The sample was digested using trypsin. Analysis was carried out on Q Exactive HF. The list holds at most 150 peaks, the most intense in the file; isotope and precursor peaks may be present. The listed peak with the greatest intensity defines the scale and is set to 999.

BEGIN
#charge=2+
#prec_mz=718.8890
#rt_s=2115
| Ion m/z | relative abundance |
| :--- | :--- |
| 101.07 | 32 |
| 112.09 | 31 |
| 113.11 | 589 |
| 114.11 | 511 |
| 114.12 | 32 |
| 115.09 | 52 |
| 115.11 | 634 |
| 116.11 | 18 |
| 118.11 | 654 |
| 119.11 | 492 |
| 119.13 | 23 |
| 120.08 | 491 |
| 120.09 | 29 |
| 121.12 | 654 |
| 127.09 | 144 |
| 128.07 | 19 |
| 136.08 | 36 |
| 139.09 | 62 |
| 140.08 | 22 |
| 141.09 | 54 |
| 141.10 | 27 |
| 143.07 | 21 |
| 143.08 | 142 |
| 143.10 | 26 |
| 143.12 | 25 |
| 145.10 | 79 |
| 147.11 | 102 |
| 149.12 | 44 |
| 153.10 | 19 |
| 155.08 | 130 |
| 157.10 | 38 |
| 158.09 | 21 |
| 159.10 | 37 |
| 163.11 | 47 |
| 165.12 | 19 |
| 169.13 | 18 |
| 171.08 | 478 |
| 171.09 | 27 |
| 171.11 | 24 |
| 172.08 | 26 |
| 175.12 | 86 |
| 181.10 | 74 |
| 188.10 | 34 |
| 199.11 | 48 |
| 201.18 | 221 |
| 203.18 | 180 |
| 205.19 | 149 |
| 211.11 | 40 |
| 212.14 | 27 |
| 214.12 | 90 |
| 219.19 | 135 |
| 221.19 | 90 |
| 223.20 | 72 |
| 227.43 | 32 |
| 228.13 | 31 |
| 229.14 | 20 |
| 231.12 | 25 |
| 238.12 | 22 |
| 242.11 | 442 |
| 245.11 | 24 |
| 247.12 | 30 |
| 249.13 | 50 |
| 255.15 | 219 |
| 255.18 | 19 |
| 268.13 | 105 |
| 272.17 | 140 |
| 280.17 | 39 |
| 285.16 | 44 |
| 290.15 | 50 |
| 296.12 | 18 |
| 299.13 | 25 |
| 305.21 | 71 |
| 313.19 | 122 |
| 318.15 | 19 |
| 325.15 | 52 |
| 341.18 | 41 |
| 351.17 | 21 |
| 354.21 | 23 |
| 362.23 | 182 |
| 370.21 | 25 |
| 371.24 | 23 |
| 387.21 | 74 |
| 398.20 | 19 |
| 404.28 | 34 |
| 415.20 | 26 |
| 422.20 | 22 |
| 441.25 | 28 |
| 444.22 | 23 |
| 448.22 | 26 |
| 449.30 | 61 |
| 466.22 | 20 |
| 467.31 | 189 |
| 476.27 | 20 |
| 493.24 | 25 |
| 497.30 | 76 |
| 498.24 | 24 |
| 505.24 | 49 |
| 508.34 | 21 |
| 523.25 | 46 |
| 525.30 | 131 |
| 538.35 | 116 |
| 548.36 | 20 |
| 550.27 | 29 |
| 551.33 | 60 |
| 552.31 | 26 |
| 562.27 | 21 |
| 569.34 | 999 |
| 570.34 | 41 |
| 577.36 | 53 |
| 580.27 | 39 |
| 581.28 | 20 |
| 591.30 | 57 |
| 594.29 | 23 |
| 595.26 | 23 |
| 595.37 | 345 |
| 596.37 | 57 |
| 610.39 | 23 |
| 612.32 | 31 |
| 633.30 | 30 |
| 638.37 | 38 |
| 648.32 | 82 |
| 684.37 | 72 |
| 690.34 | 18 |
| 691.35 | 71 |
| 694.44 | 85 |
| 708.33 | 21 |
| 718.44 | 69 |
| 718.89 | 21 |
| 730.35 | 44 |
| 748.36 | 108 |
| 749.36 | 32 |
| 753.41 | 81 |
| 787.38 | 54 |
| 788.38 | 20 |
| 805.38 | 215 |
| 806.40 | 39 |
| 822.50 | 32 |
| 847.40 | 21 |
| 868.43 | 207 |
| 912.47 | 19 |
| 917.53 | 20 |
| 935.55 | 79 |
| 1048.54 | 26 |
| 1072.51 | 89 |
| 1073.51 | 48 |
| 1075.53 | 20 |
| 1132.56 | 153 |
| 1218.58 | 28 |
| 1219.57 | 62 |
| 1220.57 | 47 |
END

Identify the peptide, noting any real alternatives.
- [iTRAQ8plex]-GYLDDPTVPR 0.99

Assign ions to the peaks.
569.34 y5, 121.12 tag reporter, 118.11 tag reporter, 115.11 tag reporter, 113.11 tag reporter, 114.11 tag reporter, 119.11 tag reporter, 255.15 y2-NH3, 868.43 b5, 362.23 b1, 272.17 y2, 525.30 b2, 175.12 y1, 753.41 b4, 497.30 a2, 684.37 y6, 551.33 y5-H2O, 570.34 y5 isotope, 638.37 b3, 136.08 immonium Y, 114.12 tag reporter, 112.09 immonium R-NH3, 552.31 y5-NH3, 1048.54 b7-H2O, 354.21 y3-NH3, 371.24 y3, 610.39 a3, 158.09 y1-NH3, 718.89 prec(2+), 1075.53 y9, 912.47 y8, 116.11 tag reporter